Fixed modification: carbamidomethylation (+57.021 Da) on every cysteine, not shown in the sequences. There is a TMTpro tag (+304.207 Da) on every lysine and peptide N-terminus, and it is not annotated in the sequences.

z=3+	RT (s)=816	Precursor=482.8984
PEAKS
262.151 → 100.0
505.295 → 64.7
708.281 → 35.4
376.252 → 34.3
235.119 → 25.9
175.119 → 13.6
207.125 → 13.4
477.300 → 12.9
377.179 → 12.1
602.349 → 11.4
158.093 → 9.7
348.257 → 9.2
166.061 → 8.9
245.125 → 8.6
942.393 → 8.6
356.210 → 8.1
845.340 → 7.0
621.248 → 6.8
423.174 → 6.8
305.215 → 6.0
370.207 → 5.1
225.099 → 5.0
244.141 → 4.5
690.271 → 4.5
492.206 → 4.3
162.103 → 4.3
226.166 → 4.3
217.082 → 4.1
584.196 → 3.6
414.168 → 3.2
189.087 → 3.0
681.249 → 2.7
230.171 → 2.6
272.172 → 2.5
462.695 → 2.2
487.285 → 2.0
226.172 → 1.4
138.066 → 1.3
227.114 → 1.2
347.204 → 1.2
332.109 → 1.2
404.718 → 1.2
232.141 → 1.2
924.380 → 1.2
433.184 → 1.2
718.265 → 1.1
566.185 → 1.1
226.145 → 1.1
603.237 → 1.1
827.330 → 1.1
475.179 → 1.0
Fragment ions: y1-NH3 (158.093) | y1 (175.119) | SE-CO internal (189.087) | PH-CO internal (207.125) | SE internal (217.082) | HS internal (225.099) | PH internal (235.119) | y2-H2O (244.141) | y2-NH3 (245.125) | y2 (262.151) | tag ion (305.215) | SED internal (332.109) | a1 (348.257) | b4++ (370.207) | b1 (376.252) | y3 (377.179) | b5-H2O++ (404.718) | y7-H2O++ (414.168) | y7++ (423.174) | y8-H2O++ (462.695) | y4-NH3 (475.179) | a2 (477.300) | b2-H2O (487.285) | y4 (492.206) | b2 (505.295) | b3 (602.349) | y5-H2O (603.237) | y5 (621.248) | PHSEDD internal (681.249) | y6-H2O (690.271) | y6 (708.281) | y7-H2O (827.330) | y7 (845.340) | y8-H2O (924.380) | y8 (942.393)
Candidates:
1) AEPHSEDDSR | firm, 99%
Mods: only the fixed ones
Molecular formula: C52[13C]7H92N16[15N]2O24
Calculated monoisotopic mass: 1445.6707 Da
Precursor error: +1.8 ppm
Matched intensity: 91%
Bond coverage: 9 of 9
Order not shown by the fragments: none

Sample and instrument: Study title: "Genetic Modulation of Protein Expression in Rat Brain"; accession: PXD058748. In terms of species, the sample is from Rattus norvegicus. Sample details: material: whole brain. Digested with trypsin. MS/MS on Orbitrap Fusion, fragmentation by HCD.